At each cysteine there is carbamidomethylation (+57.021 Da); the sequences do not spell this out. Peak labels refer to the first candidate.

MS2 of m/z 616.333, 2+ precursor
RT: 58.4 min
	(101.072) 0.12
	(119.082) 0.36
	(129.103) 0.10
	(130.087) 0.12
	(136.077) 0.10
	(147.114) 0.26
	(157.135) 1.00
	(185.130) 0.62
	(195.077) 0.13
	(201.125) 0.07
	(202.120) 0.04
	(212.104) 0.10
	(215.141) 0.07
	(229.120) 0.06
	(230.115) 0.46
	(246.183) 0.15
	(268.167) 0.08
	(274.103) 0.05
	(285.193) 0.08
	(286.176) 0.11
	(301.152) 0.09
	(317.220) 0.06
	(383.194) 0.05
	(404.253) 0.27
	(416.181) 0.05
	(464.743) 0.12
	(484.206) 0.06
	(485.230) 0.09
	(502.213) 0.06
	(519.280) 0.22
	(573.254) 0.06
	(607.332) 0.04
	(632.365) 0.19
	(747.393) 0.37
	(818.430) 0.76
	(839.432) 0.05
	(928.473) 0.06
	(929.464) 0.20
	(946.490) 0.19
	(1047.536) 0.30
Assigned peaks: 101.072 -> imm Q, 129.103 -> y1-H2O, 130.087 -> y1-NH3, 147.114 -> y1, 157.135 -> a2, 185.130 -> b2, 201.125 -> int. DI-CO, 202.120 -> int. TQ-CO, 212.104 -> int. TQ-H2O, 215.141 -> int. LT, 229.120 -> int. DI, 230.115 -> int. TQ, 246.183 -> y2, 268.167 -> b3-H2O, 274.103 -> int. DSA, 286.176 -> b3, 301.152 -> int. TQA, 317.220 -> y3, 404.253 -> y4, 416.181 -> int. TQAD, 464.743 -> y9-H2O(2+), 519.280 -> y5, 607.332 -> p-H2O(2+), 632.365 -> y6, 747.393 -> y7, 818.430 -> y8, 928.473 -> y9-H2O, 929.464 -> y9-NH3, 946.490 -> y9, 1047.536 -> y10
First choice: ALTQADIDSAVK
How sure: 99%
Modified residues: none
Theoretical neutral mass: 1230.6456 Da
Matched intensity: 86%
Backbone bonds with an ion: 10 of 11
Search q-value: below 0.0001
Species: Candida albicans
Observed mass: 1230.651 Da
Stretches of unproven order: A1-L2

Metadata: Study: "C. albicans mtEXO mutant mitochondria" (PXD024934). The sample was obtained from Candida albicans. Experimental condition: material: isolated mitochondria; extract: FASP trypsin digest. Enzyme used for proteolysis: trypsin. Acquisition: HCD on LTQ Orbitrap Elite.